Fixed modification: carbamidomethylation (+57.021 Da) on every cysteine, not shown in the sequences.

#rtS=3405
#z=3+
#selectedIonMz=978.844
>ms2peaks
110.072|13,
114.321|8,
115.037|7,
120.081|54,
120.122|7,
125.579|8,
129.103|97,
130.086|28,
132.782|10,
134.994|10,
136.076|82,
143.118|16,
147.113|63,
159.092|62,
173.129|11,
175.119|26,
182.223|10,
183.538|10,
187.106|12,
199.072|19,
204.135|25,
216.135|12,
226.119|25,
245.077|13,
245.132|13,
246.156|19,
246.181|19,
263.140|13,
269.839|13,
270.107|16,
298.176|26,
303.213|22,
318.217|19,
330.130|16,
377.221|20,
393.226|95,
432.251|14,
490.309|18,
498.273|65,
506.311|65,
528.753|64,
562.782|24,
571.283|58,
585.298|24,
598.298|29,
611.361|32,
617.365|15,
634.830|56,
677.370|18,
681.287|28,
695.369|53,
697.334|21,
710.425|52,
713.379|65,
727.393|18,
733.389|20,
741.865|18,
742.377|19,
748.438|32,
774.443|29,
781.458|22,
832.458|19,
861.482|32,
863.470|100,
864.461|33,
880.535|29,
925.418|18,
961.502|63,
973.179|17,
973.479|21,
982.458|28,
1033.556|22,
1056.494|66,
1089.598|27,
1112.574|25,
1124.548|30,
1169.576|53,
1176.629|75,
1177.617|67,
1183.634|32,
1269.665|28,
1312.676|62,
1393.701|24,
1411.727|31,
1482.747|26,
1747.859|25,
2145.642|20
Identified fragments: 147.113 (y1), 246.181 (y2), 377.221 (y3), 490.309 (y4), 733.389 (y6), 832.458 (y7), 961.502 (y8), 1089.598 (y9), 1176.629 (y10), 571.283 (b5), 1056.494 (b9), 528.753 (b9++), 1169.576 (b10), 585.298 (b10++), 634.830 (b11++), 1482.747 (b13), 741.865 (b13++), 129.103 (y1-H2O), 130.086 (y1-NH3), 973.179 (prec-NH3+++), 136.076 (imm(Y))
Assignment: LRGEDQEVELVVDYISKEVNEIMVK
Reliability: confident
Calculated monoisotopic mass: 2933.5056 Da
Bonds covered: 14 of 24
Organism: Homo sapiens
Observed mass: 2933.510 Da
Order not fixed by the main ion series: L1-D5, Q6-E9, V12-D13, Y14-I15, N20-E21

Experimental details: Organism: Homo sapiens. enzyme=trypsin. The experiment used HCD for fragmentation.